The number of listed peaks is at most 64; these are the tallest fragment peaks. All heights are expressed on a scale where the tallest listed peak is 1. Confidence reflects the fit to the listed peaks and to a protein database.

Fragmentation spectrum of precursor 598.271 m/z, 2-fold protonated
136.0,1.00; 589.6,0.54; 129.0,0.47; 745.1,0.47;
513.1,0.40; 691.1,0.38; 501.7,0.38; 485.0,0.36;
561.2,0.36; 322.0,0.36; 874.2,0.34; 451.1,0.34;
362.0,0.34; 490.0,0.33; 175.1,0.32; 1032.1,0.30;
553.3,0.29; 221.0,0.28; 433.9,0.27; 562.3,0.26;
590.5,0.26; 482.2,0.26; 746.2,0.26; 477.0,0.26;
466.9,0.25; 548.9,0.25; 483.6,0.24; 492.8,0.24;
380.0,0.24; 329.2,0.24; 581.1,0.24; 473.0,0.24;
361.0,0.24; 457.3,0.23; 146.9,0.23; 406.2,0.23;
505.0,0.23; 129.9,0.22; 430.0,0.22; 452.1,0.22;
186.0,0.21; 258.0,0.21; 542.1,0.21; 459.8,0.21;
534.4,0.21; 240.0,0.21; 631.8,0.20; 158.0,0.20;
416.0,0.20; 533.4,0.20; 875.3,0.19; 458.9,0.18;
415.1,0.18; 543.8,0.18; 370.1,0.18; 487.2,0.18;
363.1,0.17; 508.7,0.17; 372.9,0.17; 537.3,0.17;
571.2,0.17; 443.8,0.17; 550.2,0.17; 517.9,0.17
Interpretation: RQSEEDEFR
Conf.: 0.95
Modified residues: none | Monoisotopic mass: 1194.5265 Da | Taxon: Homo sapiens | Precursor neutral mass: 1194.527 Da | Stretches of unproven order: R1-D6
Peak identities:
175.1 y1
322.0 y2
451.1 y3
745.1 b6
874.2 b7
158.0 y1-NH3
129.0 a1
746.2 b6 isotope
875.3 b7 isotope

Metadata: The biological source of the sample is Homo sapiens. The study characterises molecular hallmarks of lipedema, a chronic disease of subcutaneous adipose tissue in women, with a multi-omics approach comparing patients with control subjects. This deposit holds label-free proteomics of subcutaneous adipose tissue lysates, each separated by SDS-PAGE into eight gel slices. Proteolysis: trypsin. The peptides were measured on Orbitrap Fusion Lumos. Expect fragment mass errors of up to 0.5 m/z.